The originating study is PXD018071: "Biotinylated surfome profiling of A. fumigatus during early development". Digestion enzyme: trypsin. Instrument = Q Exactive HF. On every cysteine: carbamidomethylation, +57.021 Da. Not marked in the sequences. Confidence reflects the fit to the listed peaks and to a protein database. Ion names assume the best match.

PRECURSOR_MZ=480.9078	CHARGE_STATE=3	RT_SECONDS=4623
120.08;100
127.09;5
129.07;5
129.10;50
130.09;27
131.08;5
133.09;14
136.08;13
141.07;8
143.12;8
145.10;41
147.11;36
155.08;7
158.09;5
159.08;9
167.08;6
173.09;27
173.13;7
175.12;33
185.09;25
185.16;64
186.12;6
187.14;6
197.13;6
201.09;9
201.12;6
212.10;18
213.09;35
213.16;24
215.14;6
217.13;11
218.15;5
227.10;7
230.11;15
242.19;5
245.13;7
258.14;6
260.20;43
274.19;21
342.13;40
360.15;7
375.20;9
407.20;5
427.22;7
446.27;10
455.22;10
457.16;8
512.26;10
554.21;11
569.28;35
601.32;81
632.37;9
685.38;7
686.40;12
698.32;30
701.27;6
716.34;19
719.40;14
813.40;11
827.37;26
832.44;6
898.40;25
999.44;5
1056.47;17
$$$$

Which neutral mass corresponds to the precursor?
Take the m/z, subtract 1.00728, multiply what remains by 3, and you get 1439.702 Da.

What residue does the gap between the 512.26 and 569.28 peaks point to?
The two peaks differ by 57.02; this matches glycine (G), residue mass 57.02.

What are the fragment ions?
175.12 [y1 +R] | 375.20 [y3 +AE] | 512.26 [y4 +H] | 569.28 [y5 +G] | 698.32 [y6 +E] | 827.37 [y7 +E] | 898.40 [y8 +A] | 999.44 [y9 +T] | 1056.47 [y10 +G] | 213.16 [b2 +VL] | 158.09 [y1-NH3] | 185.16 [a2] | 212.10 [internal TAG-H2O] | 230.11 [internal TAG]

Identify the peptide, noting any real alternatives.
VLTAGTAEEGHAER
Certainty: very high

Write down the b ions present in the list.
b2.

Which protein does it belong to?
Nephrocystin 3-like N-terminal domain-containing protein (KXV57_000471, A0A9P8N8D5), residues 1295 to 1308.

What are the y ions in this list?
y1, y3, y4, y5, y6, y7, y8, y9 and y10.